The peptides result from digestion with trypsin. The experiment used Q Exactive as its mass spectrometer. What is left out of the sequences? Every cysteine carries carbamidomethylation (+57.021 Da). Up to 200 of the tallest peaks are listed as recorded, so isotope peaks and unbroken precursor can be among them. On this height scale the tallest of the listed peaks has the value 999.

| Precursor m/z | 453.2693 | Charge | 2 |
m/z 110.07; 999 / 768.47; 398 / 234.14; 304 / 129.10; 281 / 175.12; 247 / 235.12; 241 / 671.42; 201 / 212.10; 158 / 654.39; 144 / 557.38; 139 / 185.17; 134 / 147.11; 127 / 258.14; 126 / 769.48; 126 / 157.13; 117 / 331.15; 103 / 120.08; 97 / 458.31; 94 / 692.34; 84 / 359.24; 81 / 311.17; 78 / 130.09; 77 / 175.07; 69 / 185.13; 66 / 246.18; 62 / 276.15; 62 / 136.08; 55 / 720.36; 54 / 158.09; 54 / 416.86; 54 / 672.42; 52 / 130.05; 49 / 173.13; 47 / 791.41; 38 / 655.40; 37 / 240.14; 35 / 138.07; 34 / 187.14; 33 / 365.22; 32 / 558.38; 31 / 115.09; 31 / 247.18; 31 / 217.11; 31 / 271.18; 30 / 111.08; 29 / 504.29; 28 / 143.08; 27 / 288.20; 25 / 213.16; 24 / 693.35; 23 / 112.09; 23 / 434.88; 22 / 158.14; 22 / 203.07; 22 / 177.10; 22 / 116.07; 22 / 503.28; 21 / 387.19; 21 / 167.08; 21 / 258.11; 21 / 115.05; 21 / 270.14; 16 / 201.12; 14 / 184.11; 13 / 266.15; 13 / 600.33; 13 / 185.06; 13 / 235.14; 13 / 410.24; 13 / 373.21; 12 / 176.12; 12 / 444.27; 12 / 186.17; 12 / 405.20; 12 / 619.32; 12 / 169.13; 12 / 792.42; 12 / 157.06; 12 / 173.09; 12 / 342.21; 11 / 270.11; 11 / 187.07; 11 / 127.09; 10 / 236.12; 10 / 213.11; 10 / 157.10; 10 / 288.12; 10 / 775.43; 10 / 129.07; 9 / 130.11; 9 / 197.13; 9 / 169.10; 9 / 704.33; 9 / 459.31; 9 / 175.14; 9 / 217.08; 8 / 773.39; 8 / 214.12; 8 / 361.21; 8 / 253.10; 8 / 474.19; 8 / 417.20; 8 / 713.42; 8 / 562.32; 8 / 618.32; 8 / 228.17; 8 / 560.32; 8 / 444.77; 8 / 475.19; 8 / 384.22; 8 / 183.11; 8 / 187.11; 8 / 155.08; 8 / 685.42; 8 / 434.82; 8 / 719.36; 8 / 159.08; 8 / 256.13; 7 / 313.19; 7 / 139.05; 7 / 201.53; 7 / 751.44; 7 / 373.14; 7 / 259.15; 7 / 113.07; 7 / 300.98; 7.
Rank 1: HPNVVALR (99%)
Modifications: none
Bond coverage: 7 of 7
Measured neutral mass: 904.524 Da
Fragment ions:
110.07  immonium H
111.08  immonium H M+1
112.09  immonium R-NH3
157.13  internal AL-CO
158.09  y1-NH3
158.14  internal AL-CO M+1
175.12  y1
176.12  y1 M+1
184.11  internal PN-CO
185.13  internal AL
212.10  internal PN
213.11  internal PN M+1
214.12  internal NV
217.11  b2-H2O
235.12  b2
236.12  b2 M+1
271.18  y2-NH3
288.20  y2
311.17  internal PNV
313.19  internal NVV
331.15  b3-H2O
342.21  y3-NH3
359.24  y3
384.22  internal NVVA
410.24  internal PNVV
444.27  precursor-H2O^2+
444.77  precursor-H2O^2+ M+1
458.31  y4
459.31  y4 M+1
557.38  y5
558.38  y5 M+1
600.33  b6-H2O
654.39  y6-NH3
655.40  y6-NH3 M+1
671.42  y6
672.42  y6 M+1
751.44  y7-NH3
768.47  y7
769.48  y7 M+1